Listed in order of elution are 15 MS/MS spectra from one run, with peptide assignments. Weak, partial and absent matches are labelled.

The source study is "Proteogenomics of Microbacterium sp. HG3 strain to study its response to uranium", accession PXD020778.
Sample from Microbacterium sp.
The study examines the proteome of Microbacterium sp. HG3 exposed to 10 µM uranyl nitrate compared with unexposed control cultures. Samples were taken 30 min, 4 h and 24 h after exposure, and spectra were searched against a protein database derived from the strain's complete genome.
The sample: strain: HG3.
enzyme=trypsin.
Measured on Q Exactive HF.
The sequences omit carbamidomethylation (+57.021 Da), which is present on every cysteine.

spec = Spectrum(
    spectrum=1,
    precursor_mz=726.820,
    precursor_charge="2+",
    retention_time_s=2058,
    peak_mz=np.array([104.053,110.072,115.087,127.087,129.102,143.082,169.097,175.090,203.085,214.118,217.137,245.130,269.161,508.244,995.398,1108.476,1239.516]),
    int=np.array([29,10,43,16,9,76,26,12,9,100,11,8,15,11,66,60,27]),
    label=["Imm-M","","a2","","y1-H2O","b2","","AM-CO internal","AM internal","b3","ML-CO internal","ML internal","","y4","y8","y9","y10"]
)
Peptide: AAAMLDDQQ(deam)MTEK (uncertain, 45%); or AAAMLDDQ(deam)QMTEK (uncertain, 40%)
The fragments leave the site open.

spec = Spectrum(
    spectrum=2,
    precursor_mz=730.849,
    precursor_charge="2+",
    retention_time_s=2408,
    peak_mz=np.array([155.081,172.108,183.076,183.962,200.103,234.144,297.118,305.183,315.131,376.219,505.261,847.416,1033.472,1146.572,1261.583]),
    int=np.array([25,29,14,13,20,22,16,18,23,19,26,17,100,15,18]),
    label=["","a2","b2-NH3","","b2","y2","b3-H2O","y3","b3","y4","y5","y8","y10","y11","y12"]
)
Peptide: QADLN(deam)ANDIEAASK (probable, 90%)
Mods: deamidation on N5
Elemental formula: C59H97N17O26
Matched intensity: 90%
Bonds covered: 8 of 13

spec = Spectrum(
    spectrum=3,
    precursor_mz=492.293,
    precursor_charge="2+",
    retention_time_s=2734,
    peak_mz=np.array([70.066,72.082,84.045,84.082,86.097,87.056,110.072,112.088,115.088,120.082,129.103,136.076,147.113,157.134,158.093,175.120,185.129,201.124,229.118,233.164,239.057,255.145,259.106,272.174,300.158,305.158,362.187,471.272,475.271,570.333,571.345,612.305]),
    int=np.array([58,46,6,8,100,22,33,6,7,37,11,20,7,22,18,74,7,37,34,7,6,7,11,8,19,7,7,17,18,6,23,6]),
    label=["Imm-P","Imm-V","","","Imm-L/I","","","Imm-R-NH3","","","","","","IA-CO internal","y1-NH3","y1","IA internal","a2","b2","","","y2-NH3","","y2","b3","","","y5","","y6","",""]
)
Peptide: DIAIVGAAPR selected as M+1 (secure, 98%)
Mods: none
Elemental formula: C43H75N13O13
Matched intensity: 66%
Bonds covered: 6 of 9

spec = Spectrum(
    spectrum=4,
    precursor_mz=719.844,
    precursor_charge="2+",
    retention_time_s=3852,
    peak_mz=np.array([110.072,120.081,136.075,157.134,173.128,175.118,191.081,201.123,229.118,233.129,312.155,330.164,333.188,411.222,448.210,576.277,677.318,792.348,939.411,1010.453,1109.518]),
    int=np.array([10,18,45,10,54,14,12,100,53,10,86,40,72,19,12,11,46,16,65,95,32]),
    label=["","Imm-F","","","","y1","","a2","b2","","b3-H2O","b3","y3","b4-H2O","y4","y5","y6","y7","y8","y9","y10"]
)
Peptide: DLTVAFDTQN(deam)GTR (secure, 98%)
Mods: deamidation on N10
Elemental formula: C60H95N17O24
Matched intensity: 83%
Bonds covered: 10 of 12

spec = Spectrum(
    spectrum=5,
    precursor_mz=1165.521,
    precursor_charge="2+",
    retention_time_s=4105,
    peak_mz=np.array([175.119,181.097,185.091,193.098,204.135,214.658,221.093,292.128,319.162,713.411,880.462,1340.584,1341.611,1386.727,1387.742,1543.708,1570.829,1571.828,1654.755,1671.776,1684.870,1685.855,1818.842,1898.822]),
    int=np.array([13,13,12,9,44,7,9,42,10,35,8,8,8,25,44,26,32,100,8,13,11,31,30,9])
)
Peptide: no reliable match

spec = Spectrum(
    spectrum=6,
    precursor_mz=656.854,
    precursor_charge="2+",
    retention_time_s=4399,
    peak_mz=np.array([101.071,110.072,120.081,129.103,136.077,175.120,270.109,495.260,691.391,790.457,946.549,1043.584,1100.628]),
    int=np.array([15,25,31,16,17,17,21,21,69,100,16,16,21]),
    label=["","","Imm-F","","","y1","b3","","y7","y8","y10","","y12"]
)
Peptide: PDGPGVVGVVFGGR (probable, 90%)
Mods: none
Elemental formula: C59H93N17O17
Matched intensity: 71%
Bonds covered: 6 of 13

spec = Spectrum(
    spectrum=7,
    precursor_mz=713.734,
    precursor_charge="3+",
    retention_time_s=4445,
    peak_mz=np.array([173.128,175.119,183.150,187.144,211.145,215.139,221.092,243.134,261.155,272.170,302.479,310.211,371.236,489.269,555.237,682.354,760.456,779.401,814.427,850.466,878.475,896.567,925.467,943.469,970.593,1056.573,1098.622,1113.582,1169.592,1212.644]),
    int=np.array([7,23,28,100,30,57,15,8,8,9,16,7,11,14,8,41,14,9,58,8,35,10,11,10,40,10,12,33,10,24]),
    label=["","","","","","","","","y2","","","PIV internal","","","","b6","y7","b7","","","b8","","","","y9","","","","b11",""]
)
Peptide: RPVVN(deam)DPVYGAPIVTSLVNK (favoured, 80%)

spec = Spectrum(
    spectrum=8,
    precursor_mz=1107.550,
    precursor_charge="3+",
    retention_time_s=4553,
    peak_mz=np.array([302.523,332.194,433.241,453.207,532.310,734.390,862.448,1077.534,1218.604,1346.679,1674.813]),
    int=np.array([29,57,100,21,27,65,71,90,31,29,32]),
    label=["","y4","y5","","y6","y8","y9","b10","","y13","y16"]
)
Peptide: AGFKPDVQYAPASNTVAEQQN(deam)QIQAMVTGGAK (uncertain, 50%); or AGFKPDVQYAPASNTVAEQQNQ(deam)IQAMVTGGAK (outside chance, 30%)
The fragments leave the site open.

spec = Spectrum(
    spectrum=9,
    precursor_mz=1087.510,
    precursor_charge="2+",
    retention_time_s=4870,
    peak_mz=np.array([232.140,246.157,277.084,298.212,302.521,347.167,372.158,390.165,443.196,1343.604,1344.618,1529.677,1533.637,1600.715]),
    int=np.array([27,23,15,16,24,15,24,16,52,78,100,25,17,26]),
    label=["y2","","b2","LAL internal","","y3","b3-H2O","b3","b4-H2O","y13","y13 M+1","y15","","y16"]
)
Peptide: EM(ox)LALAGQ(deam)PDADVEAALDDGR (uncertain, 45%); or EM(ox)LALAGQPDADVEAALDDGR selected as M+1 (uncertain, 40%)
The extra dalton could be deamidation or an isotope peak.

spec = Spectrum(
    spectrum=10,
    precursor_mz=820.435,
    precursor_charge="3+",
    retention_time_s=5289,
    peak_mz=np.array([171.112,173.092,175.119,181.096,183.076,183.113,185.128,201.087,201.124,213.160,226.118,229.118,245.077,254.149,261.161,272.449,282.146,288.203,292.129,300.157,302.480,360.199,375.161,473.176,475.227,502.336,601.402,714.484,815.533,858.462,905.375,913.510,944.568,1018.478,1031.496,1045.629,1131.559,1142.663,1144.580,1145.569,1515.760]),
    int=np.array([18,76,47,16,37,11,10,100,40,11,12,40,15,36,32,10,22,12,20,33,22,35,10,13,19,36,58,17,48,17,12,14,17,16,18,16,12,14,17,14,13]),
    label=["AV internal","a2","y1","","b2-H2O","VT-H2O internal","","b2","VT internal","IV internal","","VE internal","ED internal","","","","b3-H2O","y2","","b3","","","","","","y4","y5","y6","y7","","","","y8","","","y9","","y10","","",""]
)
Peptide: EAVEDGELRTDTPTETIVTLLR selected as M+1 (secure, 99%)
Mods: none
Elemental formula: C104H176N28O40
Matched intensity: 64%
Bonds covered: 11 of 21

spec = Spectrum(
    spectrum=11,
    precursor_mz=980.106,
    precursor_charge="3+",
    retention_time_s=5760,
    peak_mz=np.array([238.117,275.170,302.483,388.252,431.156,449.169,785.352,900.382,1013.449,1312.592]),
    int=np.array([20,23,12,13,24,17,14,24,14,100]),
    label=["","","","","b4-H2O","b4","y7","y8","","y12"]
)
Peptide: EGFDIGFEM(ox)SGAPSALPAMIDNMNHGGR selected as M+1 (uncertain, 60%)

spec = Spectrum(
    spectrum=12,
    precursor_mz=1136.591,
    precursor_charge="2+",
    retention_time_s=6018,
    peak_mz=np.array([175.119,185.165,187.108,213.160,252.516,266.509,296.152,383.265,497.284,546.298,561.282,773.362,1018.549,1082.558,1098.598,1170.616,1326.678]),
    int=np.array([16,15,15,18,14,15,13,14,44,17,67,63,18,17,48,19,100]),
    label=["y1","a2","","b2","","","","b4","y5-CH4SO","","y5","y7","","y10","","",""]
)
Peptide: LVVALDFDGTASPLVPDPM(ox)AAR selected as M+1 (probable, 90%)
Mods: oxidation on M19
Elemental formula: C101H163N25O32S
Matched intensity: 50%
Bonds covered: 6 of 21

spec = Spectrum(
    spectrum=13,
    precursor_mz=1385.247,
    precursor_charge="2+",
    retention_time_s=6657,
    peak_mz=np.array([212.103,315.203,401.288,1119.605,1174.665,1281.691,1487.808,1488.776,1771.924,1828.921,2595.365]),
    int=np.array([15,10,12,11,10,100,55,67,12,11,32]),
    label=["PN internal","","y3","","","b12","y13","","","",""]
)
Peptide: AIPNFTVVRPADANETAATWLEILR selected as M+1 (uncertain, 55%)

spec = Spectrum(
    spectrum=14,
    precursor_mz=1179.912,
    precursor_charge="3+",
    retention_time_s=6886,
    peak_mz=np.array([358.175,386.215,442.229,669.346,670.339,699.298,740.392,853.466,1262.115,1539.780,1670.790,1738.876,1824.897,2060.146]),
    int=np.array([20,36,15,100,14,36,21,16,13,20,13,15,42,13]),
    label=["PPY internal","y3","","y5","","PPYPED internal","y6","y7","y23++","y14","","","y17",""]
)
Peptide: SLCIGGVDLVPPYPEDSPTPSCSGVVLAPWPNR selected as M+1 (uncertain, 60%)

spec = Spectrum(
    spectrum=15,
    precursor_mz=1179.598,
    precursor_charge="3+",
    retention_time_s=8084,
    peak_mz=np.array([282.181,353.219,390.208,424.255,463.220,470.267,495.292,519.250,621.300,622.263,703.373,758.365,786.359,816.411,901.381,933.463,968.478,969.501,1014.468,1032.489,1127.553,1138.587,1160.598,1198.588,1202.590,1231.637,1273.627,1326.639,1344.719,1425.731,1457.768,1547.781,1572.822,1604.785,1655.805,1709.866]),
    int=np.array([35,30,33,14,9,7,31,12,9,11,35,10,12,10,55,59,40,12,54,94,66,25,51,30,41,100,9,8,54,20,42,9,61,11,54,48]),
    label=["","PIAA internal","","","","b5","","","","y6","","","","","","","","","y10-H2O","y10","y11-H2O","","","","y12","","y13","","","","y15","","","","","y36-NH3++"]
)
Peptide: TPTAVMPIEVGGGN(deam)SMIPIAAAALAGLPVVDGDAM(ox)GR (uncertain, 45%); or TPTAVMPIEVGGGNSMIPIAAAALAGLPVVDGDAM(ox)GR selected as M+1 (outside chance, 15%)
The extra dalton could be deamidation or an isotope peak.